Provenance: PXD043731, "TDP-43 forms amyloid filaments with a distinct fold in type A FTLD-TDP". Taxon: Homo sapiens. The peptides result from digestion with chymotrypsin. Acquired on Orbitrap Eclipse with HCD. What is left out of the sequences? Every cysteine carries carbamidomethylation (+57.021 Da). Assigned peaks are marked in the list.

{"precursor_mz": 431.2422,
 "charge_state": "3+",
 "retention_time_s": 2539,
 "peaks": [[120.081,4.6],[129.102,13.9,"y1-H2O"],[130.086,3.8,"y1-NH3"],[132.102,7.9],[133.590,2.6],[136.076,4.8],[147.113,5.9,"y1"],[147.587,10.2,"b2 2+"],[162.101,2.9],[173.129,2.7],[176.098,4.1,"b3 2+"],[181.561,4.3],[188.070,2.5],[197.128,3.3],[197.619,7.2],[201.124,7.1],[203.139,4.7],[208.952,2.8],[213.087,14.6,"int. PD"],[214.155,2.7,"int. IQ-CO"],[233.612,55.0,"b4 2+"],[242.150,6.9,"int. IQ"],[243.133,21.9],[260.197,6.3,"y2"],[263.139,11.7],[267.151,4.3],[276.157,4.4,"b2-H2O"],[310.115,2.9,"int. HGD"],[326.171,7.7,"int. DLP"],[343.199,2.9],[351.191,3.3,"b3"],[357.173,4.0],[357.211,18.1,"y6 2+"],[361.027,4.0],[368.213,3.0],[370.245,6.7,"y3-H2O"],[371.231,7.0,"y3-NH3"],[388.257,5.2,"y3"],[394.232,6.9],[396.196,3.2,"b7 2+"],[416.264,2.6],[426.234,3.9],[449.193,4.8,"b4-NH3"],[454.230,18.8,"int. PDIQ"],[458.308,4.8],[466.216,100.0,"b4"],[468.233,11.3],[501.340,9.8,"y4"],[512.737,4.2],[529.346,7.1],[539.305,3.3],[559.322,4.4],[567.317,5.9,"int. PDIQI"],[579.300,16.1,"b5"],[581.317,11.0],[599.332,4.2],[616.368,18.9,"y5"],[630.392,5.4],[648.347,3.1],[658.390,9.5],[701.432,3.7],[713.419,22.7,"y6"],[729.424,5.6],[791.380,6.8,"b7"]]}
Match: RHGDLPDIQIK - 99%
Calculated monoisotopic mass: 1290.7044 Da
Error: +0.3 ppm
Matched intensity: 66%
Bond coverage: 9 of 10
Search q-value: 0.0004
Protein's organism: Homo sapiens
Neutral mass: 1290.705 Da
Peptide ends: one end was not made by the enzyme